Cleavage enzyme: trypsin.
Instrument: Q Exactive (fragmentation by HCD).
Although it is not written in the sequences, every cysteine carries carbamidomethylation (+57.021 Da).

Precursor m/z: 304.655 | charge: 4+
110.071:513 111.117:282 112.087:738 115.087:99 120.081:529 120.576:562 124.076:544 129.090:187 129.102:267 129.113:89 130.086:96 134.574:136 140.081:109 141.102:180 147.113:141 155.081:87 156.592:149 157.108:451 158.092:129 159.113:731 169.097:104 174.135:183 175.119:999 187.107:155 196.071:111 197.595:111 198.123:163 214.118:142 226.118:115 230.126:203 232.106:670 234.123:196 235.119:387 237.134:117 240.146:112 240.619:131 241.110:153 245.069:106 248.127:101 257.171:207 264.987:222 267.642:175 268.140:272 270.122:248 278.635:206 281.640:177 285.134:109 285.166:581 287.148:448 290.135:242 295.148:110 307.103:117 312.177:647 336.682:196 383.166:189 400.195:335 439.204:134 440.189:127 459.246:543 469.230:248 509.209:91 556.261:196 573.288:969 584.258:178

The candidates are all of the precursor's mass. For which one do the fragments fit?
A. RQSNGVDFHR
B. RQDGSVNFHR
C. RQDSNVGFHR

B = RQDGSVNFHR.

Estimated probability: 99%
Labelled peaks: 175.119 -> y1, 312.177 -> y2, 156.592 -> y2²⁺, 459.246 -> y3, 230.126 -> y3²⁺, 573.288 -> y4, 287.148 -> y4²⁺, 336.682 -> y5²⁺, 285.166 -> b2, 400.195 -> b3, 157.108 -> y1-H2O, 158.092 -> y1-NH3, 295.148 -> y2-NH3, 556.261 -> y4-NH3, 278.635 -> y4-NH3²⁺, 268.140 -> b2-NH3, 134.574 -> b2-NH3²⁺, 383.166 -> b3-NH3, 439.204 -> b4-H2O, 440.189 -> b4-NH3, 129.113 -> a1, 257.171 -> a2, 159.113 -> int SV-CO, 169.097 -> int SV-H2O, 187.107 -> int SV, 214.118 -> int VN, 285.134 -> int FH, 110.071 -> imm H, 112.087 -> imm R-NH3, 120.081 -> imm F